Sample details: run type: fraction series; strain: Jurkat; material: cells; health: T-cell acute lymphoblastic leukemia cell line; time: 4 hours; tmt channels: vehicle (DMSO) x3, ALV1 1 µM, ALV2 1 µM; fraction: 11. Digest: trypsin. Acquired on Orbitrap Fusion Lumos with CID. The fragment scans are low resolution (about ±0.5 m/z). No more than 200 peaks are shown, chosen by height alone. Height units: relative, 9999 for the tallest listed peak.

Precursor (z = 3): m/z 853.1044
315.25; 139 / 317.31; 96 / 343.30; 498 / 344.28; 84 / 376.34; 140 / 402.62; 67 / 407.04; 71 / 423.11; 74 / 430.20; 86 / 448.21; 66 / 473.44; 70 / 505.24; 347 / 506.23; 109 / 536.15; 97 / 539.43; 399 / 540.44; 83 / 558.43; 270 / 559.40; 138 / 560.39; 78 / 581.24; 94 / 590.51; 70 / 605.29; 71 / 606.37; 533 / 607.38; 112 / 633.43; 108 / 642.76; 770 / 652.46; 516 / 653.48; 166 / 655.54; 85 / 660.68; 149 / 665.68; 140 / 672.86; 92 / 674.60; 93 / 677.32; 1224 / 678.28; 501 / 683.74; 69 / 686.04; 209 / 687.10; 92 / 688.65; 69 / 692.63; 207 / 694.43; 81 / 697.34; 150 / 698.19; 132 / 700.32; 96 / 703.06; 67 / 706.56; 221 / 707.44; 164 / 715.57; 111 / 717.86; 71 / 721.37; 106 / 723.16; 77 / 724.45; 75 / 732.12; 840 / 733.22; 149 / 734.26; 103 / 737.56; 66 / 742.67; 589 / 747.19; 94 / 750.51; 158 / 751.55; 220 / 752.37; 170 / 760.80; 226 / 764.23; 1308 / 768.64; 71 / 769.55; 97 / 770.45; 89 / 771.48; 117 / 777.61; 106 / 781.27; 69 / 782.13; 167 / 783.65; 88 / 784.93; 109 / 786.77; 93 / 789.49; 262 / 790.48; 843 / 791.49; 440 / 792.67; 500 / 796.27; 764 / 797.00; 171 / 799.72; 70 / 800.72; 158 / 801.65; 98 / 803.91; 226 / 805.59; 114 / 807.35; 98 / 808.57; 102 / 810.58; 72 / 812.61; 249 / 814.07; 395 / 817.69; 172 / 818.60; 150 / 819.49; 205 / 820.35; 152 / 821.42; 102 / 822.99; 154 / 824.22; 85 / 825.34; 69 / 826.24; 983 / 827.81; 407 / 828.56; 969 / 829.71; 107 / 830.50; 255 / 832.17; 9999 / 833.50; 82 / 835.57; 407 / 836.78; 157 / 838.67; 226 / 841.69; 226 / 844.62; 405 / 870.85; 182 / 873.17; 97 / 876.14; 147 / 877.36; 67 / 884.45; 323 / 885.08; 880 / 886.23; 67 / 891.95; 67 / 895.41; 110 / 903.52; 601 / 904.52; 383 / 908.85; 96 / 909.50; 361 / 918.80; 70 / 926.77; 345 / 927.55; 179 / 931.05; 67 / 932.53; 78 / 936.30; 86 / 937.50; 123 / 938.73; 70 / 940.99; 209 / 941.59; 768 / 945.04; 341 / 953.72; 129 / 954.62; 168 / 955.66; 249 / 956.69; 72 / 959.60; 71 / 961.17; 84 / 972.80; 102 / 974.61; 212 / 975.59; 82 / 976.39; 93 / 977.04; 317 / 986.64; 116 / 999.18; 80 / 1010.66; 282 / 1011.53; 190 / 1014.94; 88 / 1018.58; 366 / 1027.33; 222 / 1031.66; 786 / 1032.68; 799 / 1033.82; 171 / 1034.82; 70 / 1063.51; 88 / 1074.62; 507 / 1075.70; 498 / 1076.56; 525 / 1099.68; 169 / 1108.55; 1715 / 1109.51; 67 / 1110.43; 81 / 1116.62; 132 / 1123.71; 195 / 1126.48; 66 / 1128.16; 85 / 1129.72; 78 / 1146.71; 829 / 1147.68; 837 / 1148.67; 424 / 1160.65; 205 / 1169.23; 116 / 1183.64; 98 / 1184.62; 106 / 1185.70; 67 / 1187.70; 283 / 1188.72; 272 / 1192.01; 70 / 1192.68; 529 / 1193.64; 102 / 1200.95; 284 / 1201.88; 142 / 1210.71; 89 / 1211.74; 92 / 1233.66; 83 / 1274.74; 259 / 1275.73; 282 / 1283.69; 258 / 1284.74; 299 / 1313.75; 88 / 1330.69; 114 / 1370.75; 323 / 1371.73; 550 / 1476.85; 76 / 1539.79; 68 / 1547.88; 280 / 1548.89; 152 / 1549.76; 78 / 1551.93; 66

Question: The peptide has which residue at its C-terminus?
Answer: Arginine (R)

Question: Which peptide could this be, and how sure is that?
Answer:
- (+229.16)-LPVIC(+57.02)M(+15.99)DISHDGALIATGSADR - confident, 99%

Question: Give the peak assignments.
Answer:
  505.24 y5
  606.37 y6
  677.32 y7
  790.48 y8
  903.52 y9
  974.61 y10
  1031.66 y11
  1146.71 y12
  1283.69 y13
  1370.75 y14
  686.04 y14++
  742.67 y15++
  343.30 b1
  539.43 b3
  652.46 b4
  812.61 b5
  1074.62 b7
  1187.70 b8
  1274.74 b9
  764.23 b11++
  506.23 y5 M+1
  540.44 b3 M+1
  607.38 y6 M+1
  653.48 b4 M+1
  678.28 y7 M+1
  791.49 y8 M+1
  904.52 y9 M+1
  975.59 y10 M+1